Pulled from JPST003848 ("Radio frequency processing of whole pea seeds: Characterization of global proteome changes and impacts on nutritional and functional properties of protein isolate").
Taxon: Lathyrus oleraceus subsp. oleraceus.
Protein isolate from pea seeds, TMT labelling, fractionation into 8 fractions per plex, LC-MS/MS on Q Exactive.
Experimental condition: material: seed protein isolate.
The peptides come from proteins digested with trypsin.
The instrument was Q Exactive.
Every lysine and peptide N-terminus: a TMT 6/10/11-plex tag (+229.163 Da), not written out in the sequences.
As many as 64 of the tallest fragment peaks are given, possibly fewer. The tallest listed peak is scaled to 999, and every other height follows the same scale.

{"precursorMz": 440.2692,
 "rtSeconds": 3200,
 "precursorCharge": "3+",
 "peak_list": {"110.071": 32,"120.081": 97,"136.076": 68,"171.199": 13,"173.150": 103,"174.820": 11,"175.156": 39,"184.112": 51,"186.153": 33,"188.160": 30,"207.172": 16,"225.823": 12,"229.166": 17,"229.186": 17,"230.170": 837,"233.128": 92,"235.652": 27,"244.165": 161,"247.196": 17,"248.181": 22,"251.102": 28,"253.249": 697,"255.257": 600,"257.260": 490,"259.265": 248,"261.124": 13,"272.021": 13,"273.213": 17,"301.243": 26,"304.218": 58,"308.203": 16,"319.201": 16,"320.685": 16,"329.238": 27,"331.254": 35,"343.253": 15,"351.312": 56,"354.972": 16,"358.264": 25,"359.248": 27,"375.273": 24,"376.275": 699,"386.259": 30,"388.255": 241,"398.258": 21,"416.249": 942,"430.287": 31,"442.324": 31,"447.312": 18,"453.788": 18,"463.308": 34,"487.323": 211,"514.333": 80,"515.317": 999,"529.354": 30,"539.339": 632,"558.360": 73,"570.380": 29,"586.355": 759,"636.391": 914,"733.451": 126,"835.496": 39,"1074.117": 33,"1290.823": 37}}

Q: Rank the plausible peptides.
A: WVAPPYK - near certain

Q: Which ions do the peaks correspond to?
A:
Imm-Y: 136.076
whole tag: 230.170
int PY-28: 233.128
int PY: 261.124
y1-18: 358.264
y1-17: 359.248
y1: 376.275
a1: 388.255
b1: 416.249
a2: 487.323
b2: 515.317
y2: 539.339
a3: 558.360
b3: 586.355
y3: 636.391
y4: 733.451

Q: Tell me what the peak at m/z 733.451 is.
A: m/z 733.451 corresponds to y4, i.e. the last 4 residues (PPYK), charge 1+.